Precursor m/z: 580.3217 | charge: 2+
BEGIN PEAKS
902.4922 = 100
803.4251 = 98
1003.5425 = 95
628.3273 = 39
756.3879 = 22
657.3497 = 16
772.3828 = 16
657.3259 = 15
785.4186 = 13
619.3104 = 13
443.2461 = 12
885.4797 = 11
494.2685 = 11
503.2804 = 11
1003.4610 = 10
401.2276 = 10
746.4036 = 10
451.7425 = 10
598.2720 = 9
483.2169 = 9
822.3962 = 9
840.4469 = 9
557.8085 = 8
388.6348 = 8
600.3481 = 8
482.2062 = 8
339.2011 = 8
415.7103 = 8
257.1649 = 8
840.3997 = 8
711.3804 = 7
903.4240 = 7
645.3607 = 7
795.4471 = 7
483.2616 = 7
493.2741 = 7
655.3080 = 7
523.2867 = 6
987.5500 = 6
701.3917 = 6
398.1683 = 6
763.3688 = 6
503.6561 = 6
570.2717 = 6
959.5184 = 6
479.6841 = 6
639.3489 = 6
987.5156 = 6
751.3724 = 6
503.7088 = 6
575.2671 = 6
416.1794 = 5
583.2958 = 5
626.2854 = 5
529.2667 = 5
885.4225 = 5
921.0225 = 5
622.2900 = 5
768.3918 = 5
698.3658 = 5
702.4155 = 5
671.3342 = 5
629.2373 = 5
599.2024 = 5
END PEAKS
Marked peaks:
- 902.4922: y8+
- 803.4251: y7+
- 1003.5425: y9+
- 657.3497: b6+
- 772.3828: b7+
- 785.4186: y7-H2O+
- 885.4797: b8+
- 503.2804: y4+
- 746.4036: y6+
- 339.2011: b3-H2O+
- 493.2741: y9-H2O++
- 639.3489: b6-H2O+
- 416.1794: internal-GKDD
Interpretation: (cam)-VTVGKDDIQK
Certainty: moderate
Alternatives: none close
Precursor neutral mass: 1158.629 Da

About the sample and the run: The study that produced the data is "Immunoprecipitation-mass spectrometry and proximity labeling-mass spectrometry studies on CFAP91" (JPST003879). The sample comes from Mus musculus. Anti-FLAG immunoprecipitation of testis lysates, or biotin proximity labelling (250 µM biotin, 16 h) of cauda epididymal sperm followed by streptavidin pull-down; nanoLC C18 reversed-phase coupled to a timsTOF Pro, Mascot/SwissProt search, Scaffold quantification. Recorded for this sample: method: nanoLC-MS/MS, timsTOF Pro. Cleavage enzyme: trypsin.